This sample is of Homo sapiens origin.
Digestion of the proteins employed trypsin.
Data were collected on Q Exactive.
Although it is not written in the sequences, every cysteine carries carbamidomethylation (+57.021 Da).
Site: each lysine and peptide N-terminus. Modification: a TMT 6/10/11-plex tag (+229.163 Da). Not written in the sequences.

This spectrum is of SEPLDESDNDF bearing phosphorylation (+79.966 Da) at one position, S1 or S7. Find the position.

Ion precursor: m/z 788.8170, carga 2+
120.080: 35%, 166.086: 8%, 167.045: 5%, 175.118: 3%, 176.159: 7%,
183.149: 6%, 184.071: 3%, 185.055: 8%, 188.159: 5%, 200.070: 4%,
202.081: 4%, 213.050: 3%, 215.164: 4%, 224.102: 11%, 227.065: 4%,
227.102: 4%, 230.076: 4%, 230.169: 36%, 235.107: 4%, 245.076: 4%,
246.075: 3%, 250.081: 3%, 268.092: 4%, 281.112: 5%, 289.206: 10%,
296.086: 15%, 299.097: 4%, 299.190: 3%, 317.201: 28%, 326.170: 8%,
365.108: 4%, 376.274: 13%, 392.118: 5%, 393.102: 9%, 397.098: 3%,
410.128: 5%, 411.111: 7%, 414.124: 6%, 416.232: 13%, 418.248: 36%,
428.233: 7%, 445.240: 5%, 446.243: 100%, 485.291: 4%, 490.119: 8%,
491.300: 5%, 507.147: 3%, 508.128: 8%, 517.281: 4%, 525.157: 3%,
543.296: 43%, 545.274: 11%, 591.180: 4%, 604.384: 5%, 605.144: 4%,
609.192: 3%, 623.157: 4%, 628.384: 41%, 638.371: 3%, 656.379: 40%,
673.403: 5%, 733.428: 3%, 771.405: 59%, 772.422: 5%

S7 bears the modification, and the peptide is SEPLDES(ph)DNDF. What is seen for b2+ at 446.243, b3+ at 543.296 and b5+ at 771.405 fits S7 and does not fit S1.

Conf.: 99%
Peak annotations:
ion	m/z
b2+	446.24
b5+	771.41
b3+	543.30
a4+	628.38
b4+	656.38
a2+	418.25
tag ion	230.17
Imm-F	120.08
b1+	317.20
a1+	289.21
y1+	166.09
PLD internal	326.17
b2-H2O+	428.23
y2+	281.11
DN-CO internal	202.08
DE-H2O internal	227.07
DE internal	245.08
EP internal	227.10
DN internal	230.08
LDES(ph) internal	525.16
b4-H2O+	638.37